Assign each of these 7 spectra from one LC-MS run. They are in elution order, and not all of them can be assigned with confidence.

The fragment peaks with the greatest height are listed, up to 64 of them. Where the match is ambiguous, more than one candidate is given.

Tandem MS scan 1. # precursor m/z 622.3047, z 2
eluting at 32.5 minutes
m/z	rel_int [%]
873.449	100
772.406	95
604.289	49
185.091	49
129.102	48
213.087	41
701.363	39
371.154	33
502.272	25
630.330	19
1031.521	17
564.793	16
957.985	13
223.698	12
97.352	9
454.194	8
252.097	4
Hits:
#1 DPGTTAAQAQQR, probability 99%
Annotated peaks:
  185.09 a2
  213.09 b2
  252.10 b3-H2O
  371.15 b4
  454.19 b5-H2O
  502.27 y4
  564.79 y11++
  630.33 y5
  701.36 y6
  772.41 y7
  873.45 y8
  1031.52 y10

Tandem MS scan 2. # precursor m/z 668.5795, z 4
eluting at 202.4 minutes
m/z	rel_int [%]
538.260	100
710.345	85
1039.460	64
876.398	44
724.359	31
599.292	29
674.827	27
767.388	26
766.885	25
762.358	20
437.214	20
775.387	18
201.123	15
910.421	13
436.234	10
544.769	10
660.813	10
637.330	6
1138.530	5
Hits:
#1 TRKDAQSDVSPYALVYNYYFNR picked at isotope +1, probability 90%
Annotated peaks:
  436.23 y3
  544.77 b10++
  599.29 y4
  674.83 b12++
  710.35 b13++
  762.36 y5
  766.89 b14++
  767.39 b14++ M+1
  876.40 y6
  1039.46 y7
  1138.53 y8

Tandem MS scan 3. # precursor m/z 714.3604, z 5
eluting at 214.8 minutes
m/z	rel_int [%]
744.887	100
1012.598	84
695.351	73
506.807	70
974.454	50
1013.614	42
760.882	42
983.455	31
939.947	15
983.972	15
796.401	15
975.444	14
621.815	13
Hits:
#1 ADRADLVATLHDLEAGDDSIVFETHTQEVLASK picked at isotope +1, probability 90%
Annotated peaks:
  621.82 y11++
  695.35 y12++
  744.89 y13++
  760.88 b14++
  796.40 b15++
  939.95 b18++
  974.45 b27+++
  983.46 b19++

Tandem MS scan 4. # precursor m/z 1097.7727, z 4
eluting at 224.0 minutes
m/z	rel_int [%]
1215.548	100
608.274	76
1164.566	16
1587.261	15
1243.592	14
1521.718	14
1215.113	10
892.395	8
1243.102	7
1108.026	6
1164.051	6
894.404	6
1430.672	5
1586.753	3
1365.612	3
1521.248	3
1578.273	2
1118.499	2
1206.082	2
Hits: no peptide assigned

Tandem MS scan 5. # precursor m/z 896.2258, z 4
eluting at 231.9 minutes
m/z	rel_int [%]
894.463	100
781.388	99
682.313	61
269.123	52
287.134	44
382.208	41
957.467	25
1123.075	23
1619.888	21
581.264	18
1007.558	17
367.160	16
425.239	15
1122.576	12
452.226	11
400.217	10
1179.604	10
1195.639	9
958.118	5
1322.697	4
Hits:
#1 GQTLPVIDLSQAIGMRPLQPGPDSTIIVTEYNR picked at isotope +2, probability 40%
#2 GQTLPVIDLSQAIGMRPLEPGPNSTIIVTEYNR picked at isotope +2, probability 35%
#3 GQTLPVIDLSQAIGMRPLQ[Deamidated]PGPDSTIIVTEYNR picked at isotope +1, probability 10%
#4 something else, probability 15%
Annotated peaks for the leading candidate:
  269.12 b3-H2O
  287.13 b3
  367.16 internal PGPD
  382.21 b4-H2O
  400.22 b4
  425.24 internal PVID
  452.23 y3
  581.26 y4
  682.31 y5
  781.39 y6
  894.46 y7
  1007.56 y8
  1122.58 y20++
  1123.08 y20++ M+1
  1195.64 y10

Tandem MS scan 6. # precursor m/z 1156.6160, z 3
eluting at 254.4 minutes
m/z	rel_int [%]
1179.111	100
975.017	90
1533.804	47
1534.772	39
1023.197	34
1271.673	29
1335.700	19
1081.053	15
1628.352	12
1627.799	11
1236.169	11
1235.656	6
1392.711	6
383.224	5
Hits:
#1 VISTPADIEALPVPDPQKDLGYVMDAVSTIRR picked at isotope +1, probability 60%
#2 something else, probability 40%
Annotated peaks:
  383.22 b4-H2O
  975.02 y17++
  1081.05 y19++
  1179.11 y21++
  1235.66 y22++
  1335.70 y24++
  1533.80 y28++

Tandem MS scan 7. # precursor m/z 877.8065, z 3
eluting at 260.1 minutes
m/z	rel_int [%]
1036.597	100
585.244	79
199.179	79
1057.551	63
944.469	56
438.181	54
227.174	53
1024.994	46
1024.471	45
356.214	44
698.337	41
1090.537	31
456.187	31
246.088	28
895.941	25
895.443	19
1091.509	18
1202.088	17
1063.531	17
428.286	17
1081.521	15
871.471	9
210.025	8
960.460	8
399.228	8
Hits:
#1 MNINATLIGQSVAFLIFVLFC[Carbamidomethyl]MK picked at isotope +1, probability 90%
Annotated peaks:
  246.09 b2
  438.18 y3
  456.19 b4-NH3
  585.24 y4
  698.34 y5
  871.47 b8
  944.47 y7
  1057.55 y8

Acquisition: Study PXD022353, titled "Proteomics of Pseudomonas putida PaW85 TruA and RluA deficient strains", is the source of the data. The sample was obtained from Pseudomonas putida KT2440. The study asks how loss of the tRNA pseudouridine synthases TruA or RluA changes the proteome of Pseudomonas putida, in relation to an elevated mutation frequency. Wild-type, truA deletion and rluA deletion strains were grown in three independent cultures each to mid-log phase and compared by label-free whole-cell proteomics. Sample conditions: strain: PaW85 (KT2440 isogenic); material: whole cells; genotype: wild type; medium: M9 glucose + casamino acids; time: mid-log phase. Protein cleavage by trypsin. The mass spectrometer used for acquisition was LTQ Orbitrap XL.